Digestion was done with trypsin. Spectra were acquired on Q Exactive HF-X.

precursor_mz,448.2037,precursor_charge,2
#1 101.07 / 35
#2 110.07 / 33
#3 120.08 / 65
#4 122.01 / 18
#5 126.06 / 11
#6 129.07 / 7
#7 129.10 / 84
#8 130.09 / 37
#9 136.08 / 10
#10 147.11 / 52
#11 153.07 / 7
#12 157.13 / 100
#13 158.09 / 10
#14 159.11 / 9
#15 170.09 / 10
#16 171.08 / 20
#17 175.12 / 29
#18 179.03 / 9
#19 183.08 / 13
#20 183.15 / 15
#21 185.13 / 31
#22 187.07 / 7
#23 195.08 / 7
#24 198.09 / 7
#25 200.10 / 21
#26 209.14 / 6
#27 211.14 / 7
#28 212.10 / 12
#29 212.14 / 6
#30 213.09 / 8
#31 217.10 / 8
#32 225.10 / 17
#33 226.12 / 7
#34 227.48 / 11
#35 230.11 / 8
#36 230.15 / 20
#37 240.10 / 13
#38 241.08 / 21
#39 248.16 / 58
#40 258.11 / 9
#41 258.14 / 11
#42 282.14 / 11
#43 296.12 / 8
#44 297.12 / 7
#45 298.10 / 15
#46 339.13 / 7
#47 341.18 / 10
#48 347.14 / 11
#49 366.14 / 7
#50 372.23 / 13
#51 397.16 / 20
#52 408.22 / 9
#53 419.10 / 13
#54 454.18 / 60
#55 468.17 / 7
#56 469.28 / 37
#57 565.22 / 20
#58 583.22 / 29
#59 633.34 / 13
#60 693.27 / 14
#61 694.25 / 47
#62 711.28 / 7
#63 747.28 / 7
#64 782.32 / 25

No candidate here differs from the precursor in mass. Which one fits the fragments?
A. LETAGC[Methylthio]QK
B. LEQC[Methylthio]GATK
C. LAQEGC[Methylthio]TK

Chosen: C (LAQEGC[Methylthio]TK).

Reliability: firm, 99%
What each peak is:
101.07	imm(Q)
129.10	y1-H2O
130.09	y1-NH3
147.11	y1
157.13	a2
185.13	b2
187.07	internal-EG
200.10	internal-AQ
230.11	internal-QE-CO
230.15	y2-H2O
240.10	internal-QE-H2O
248.16	y2
258.11	internal-QE
347.14	y6-H2O++
397.16	y3
454.18	y4
565.22	y5-H2O
583.22	y5
693.27	y6-H2O
694.25	y6-NH3
711.28	y6
782.32	y7